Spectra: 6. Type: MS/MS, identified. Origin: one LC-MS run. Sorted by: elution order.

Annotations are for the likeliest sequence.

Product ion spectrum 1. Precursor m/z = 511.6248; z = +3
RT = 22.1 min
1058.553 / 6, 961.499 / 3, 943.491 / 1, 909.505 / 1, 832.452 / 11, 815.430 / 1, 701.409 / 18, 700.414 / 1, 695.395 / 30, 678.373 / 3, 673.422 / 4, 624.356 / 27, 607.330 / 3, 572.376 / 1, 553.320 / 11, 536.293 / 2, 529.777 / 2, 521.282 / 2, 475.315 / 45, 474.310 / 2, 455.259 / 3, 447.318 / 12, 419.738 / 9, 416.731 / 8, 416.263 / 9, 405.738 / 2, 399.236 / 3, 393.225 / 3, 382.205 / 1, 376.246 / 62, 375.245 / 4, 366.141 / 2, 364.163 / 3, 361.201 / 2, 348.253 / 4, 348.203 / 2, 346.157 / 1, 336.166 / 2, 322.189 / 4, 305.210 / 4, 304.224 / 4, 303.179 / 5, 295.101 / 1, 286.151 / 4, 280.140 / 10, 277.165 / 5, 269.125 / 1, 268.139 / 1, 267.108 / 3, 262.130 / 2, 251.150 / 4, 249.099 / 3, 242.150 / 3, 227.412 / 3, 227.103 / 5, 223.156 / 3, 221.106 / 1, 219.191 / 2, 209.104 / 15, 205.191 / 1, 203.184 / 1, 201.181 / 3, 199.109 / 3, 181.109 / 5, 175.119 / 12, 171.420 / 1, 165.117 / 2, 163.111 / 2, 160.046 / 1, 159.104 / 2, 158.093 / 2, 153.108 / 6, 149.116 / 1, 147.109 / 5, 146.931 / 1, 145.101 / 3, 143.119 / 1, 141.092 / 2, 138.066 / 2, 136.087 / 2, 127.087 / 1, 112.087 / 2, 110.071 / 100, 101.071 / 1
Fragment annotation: 101.071 (imm. Q); 110.071 (imm. H); 112.087 (imm. R-NH3); 158.093 (y1-NH3); 175.119 (y1); 181.109 (internal-HA-CO); 199.109 (internal-PE-CO); 209.104 (internal-HA); 223.156 (internal-HL-CO); 227.103 (internal-PE); 242.150 (internal-LQ); 249.099 (internal-EH-H2O); 251.150 (internal-HL); 267.108 (internal-EH); 277.165 (y4(2+)); 280.140 (internal-HAA); 286.151 (y2-NH3); 303.179 (y2); 305.210 (intact tag); 322.189 (internal-AHL); 348.203 (y6(2+)); 348.253 (a1); 364.163 (internal-PEH); 376.246 (b1); 393.225 (internal-AAHL); 399.236 (y3-NH3); 416.263 (y3); 416.731 (y7(2+)); 419.738 (b5(2+)); 447.318 (a2); 455.259 (b6(2+)); 475.315 (b2); 529.777 (y9(2+)); 536.293 (y4-NH3); 553.320 (y4); 572.376 (b3); 607.330 (y5-NH3); 624.356 (y5); 673.422 (a4); 678.373 (y6-NH3); 695.395 (y6); 701.409 (b4); 815.430 (y7-NH3); 832.452 (y7); 909.505 (b6); 943.491 (y8-H2O); 961.499 (y8); 1058.553 (y9)
Candidates, best first:
1. [iTRAQ8plex]-AVPEHAAHLQR [0.99]
Chemical formula: C60[13C]7H109N22[15N]O18; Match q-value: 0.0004

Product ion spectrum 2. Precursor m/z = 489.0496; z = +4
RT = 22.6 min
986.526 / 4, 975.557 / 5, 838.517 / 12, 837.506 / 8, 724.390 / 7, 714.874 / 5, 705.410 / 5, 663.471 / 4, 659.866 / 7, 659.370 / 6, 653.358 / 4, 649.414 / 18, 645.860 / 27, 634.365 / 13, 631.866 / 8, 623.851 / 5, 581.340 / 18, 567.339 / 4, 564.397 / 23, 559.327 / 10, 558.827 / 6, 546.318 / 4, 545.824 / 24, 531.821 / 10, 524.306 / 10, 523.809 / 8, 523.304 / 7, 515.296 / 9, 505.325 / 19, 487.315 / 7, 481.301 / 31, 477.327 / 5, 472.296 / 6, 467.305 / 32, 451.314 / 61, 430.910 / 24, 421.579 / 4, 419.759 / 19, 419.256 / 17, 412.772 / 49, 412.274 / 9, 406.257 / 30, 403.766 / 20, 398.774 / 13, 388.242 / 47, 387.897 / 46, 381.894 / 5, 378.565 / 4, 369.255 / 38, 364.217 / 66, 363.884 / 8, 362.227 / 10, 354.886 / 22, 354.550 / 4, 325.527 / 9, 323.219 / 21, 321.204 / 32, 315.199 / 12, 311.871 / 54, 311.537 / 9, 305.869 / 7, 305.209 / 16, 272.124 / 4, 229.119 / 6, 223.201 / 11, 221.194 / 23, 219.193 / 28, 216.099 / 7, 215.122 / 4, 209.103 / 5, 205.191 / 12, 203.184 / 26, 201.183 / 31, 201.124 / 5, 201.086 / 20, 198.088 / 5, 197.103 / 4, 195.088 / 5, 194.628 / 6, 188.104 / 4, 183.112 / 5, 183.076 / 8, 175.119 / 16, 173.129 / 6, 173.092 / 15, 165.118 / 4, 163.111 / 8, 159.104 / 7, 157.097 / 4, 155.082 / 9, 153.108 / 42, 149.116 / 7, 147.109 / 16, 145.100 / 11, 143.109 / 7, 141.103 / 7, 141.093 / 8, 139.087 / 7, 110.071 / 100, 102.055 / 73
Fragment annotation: 102.055 (imm. E); 110.071 (imm. H); 305.209 (intact tag); 321.204 (b3(3+)); 364.217 (b4(3+)); 369.255 (b1(2+)); 387.897 (b5(3+)); 388.242 (y4-NH3(2+)); 403.766 (b2-H2O(2+)); 412.772 (b2(2+)); 430.910 (b6(3+)); 451.314 (y1); 472.296 (b3-H2O(2+)); 481.301 (b3(2+)); 545.824 (b4(2+)); 564.397 (y2); 581.340 (b5(2+)); 645.860 (b6(2+)); 663.471 (y3); 975.557 (y6-NH3)
Candidates, best first:
1. [iTRAQ8plex]-K[iTRAQ8plex]SHEAEVLK[iTRAQ8plex] [0.99]
Chemical formula: C66[13C]21H149N22[15N]3O24; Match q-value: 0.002

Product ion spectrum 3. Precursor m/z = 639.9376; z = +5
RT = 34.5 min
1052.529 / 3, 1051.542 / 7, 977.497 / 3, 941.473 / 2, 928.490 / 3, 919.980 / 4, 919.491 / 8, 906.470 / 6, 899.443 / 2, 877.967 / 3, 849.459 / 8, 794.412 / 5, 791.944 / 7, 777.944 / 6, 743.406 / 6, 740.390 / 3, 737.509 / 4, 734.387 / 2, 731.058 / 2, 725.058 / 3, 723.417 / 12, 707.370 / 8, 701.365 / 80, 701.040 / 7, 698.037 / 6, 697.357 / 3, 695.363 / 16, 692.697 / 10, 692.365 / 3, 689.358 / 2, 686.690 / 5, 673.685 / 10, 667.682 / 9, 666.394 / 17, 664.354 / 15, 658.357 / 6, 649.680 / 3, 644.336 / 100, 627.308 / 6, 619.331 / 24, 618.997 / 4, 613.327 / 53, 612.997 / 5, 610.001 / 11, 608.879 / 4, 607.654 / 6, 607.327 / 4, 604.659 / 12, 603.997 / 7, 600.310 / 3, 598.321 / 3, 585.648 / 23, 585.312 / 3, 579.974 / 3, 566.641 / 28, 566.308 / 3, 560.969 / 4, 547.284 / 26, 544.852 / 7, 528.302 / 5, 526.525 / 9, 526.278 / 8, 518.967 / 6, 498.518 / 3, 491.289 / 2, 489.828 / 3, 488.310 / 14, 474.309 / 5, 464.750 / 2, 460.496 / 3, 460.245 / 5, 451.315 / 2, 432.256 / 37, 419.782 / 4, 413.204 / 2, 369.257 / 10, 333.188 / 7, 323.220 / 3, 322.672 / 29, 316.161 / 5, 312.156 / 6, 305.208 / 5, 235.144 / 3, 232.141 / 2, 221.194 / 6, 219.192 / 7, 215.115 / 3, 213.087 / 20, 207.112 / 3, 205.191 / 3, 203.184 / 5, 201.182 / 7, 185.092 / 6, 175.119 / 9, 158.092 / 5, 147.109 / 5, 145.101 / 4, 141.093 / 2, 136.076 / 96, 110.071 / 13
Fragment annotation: 110.071 (imm. H); 136.076 (imm. Y); 158.092 (y1-NH3); 175.119 (y1); 185.092 (internal-PD-CO); 213.087 (internal-PD); 215.115 (y2-NH3); 232.141 (y2); 312.156 (internal-VPD); 316.161 (y3-NH3); 322.672 (y6(2+)); 333.188 (y3); 369.257 (b1(2+)); 413.204 (internal-PDVT); 419.782 (b2(2+)); 432.256 (y4); 488.310 (b3(2+)); 528.302 (b8(3+)); 544.852 (b4(2+)); 547.284 (y5); 566.641 (b9(3+)); 585.648 (b10(3+)); 608.879 (b5(2+)); 619.331 (b11(3+)); 627.308 (y6-NH3); 644.336 (y6); 666.394 (b6(2+)); 673.685 (b12(3+)); 707.370 (b13(3+)); 723.417 (b7(2+)); 737.509 (b1); 740.390 (b14(3+)); 743.406 (y7); 791.944 (b8(2+)); 849.459 (b9(2+)); 877.967 (b10(2+)); 906.470 (y8); 919.491 (b11-H2O(2+)); 919.980 (b11-NH3(2+)); 928.490 (b11(2+)); 977.497 (y9); 1051.542 (b13-H2O(2+))
Candidates, best first:
1. [iTRAQ8plex]-K[iTRAQ8plex]THIQDNHDGTYTVAYVPDVTGR [0.99]
Chemical formula: C126[13C]14H219N39[15N]2O44; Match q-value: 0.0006

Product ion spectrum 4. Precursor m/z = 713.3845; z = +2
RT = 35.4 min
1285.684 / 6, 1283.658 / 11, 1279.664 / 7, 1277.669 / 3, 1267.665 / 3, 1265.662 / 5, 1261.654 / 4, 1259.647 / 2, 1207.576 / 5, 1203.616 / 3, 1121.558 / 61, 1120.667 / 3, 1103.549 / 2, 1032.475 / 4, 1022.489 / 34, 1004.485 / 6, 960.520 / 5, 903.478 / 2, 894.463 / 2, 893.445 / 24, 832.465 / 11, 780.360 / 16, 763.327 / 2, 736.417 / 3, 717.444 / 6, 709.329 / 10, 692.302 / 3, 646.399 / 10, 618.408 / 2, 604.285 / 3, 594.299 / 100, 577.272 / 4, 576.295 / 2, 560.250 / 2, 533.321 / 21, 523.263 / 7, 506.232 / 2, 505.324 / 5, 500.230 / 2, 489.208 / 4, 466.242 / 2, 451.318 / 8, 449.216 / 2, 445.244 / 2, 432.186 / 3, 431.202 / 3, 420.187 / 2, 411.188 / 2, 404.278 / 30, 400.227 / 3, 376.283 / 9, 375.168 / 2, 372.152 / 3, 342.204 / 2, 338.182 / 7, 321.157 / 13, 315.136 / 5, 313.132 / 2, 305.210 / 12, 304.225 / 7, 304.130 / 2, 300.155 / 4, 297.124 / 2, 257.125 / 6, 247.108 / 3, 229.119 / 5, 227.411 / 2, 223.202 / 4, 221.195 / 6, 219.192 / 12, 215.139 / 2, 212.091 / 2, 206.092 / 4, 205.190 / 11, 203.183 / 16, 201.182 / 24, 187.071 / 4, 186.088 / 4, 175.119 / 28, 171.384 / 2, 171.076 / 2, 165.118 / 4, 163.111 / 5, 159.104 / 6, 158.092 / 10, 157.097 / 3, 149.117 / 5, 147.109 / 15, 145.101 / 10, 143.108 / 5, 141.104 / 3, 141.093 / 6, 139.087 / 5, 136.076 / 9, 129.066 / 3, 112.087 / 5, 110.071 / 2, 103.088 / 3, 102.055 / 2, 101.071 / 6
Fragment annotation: 101.071 (imm. Q); 102.055 (imm. E); 112.087 (imm. R-NH3); 129.066 (internal-AG); 136.076 (imm. Y); 158.092 (y1-NH3); 175.119 (y1); 186.088 (internal-GQ); 187.071 (internal-AD); 257.125 (internal-AGQ); 300.155 (internal-LAD); 305.210 (intact tag); 321.157 (y2-NH3); 338.182 (y2); 372.152 (internal-DAGQ); 376.283 (a1); 404.278 (b1); 420.187 (internal-AGQY); 449.216 (y3-NH3); 466.242 (y3); 505.324 (a2); 506.232 (y4-NH3); 523.263 (y4); 533.321 (b2); 577.272 (y5-NH3); 594.299 (y5); 618.408 (a3); 646.399 (b3); 692.302 (y6-NH3); 709.329 (y6); 717.444 (b4); 763.327 (y7-NH3); 780.360 (y7); 832.465 (b5); 893.445 (y8); 960.520 (b7); 1004.485 (y9-H2O); 1022.489 (y9)
Candidates, best first:
1. [iTRAQ8plex]-VELADAGQYR [0.99]
Chemical formula: C55[13C]7H100N17[15N]O20; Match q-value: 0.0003

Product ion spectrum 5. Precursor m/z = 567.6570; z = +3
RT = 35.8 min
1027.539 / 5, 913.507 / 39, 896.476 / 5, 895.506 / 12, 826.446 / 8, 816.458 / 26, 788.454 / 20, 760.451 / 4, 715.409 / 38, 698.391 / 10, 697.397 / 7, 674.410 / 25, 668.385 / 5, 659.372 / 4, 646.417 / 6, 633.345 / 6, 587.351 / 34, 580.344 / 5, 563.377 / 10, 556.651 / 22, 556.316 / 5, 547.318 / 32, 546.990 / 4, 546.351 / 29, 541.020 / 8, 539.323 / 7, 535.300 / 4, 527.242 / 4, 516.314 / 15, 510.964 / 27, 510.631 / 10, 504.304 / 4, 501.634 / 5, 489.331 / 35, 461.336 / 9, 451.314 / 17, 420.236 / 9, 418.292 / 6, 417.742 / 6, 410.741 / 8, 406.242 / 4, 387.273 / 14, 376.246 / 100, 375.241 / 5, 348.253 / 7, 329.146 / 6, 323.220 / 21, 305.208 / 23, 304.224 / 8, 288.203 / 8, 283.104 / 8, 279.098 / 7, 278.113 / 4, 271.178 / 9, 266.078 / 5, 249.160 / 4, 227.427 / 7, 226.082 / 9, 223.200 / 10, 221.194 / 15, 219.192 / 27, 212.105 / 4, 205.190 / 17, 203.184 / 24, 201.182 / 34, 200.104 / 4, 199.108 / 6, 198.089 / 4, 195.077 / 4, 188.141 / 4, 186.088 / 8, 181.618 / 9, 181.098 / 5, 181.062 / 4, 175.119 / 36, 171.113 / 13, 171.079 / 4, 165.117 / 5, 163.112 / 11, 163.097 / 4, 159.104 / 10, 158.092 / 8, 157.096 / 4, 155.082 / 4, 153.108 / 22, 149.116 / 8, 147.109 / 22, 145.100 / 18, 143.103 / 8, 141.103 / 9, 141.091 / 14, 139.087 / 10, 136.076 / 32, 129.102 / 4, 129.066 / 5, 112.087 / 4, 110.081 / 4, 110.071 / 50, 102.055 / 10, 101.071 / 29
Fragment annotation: 101.071 (imm. Q); 102.055 (imm. E); 112.087 (imm. R-NH3); 158.092 (y1-NH3); 175.119 (y1); 271.178 (y2-NH3); 288.203 (y2); 329.146 (internal-QAE); 348.253 (a1); 376.246 (b1); 387.273 (y3); 461.336 (a2); 489.331 (b2); 516.314 (y4); 527.242 (internal-PTQAE); 546.351 (b3); 587.351 (y5); 646.417 (a4); 674.410 (b4); 697.397 (y6-H2O); 698.391 (y6-NH3); 715.409 (y6); 788.454 (b5); 816.458 (y7); 895.506 (y8-H2O); 896.476 (y8-NH3); 913.507 (y8); 1027.539 (y9)
Candidates, best first:
1. [iTRAQ8plex]-ALGQNPTQAEVLR [0.99]
Chemical formula: C66[13C]7H125N22[15N]O23; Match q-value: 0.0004

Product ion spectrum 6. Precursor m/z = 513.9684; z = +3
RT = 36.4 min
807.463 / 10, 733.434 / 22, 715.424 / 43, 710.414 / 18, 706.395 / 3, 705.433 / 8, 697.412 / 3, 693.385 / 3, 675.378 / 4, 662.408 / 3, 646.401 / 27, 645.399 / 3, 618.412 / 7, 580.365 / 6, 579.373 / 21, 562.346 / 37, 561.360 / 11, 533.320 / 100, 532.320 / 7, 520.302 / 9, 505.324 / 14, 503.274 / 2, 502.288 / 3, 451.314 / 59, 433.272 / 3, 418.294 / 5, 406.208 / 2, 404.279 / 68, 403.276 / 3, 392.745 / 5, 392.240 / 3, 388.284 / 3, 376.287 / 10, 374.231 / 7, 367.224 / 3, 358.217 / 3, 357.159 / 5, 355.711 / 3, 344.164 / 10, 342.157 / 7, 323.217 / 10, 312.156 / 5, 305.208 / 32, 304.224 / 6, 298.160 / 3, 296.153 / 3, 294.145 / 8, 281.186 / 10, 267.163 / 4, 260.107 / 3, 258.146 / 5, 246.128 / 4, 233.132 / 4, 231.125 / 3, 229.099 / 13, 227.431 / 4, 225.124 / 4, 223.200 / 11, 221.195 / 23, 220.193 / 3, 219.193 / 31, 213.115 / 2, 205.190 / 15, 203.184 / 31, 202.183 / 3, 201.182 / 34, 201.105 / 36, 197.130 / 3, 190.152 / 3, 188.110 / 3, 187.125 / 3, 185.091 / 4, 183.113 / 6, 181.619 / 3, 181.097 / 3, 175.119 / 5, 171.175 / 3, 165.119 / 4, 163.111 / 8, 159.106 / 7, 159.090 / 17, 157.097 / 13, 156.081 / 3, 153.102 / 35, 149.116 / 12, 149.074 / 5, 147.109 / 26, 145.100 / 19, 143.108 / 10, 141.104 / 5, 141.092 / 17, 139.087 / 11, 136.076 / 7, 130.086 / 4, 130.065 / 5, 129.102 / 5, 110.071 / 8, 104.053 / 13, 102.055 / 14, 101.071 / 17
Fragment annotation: 101.071 (imm. Q); 102.055 (imm. E); 104.053 (imm. M); 305.208 (intact tag); 355.711 (y3(2+)); 357.159 (internal-PMQ); 376.287 (a1); 404.279 (b1); 451.314 (y1); 505.324 (a2); 533.320 (b2); 561.360 (y2-H2O); 562.346 (y2-NH3); 579.373 (y2); 618.412 (a3); 646.401 (b3); 693.385 (y3-NH3); 710.414 (y3); 715.424 (b4-H2O); 733.434 (b4); 807.463 (y4)
Candidates, best first:
1. [iTRAQ8plex]-VELSPMQK[iTRAQ8plex] [0.99]
Chemical formula: C54[13C]14H118N16[15N]2O19S; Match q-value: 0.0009

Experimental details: The biological source of the sample is Capra hircus. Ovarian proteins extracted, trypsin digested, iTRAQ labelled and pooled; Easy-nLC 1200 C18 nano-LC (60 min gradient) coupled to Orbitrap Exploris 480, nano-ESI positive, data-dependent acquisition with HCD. Recorded for this sample: strain: Anhui white goat; material: ovary; itraq mix: prepubertal and pubertal ovaries. Peptides were generated by digestion with trypsin.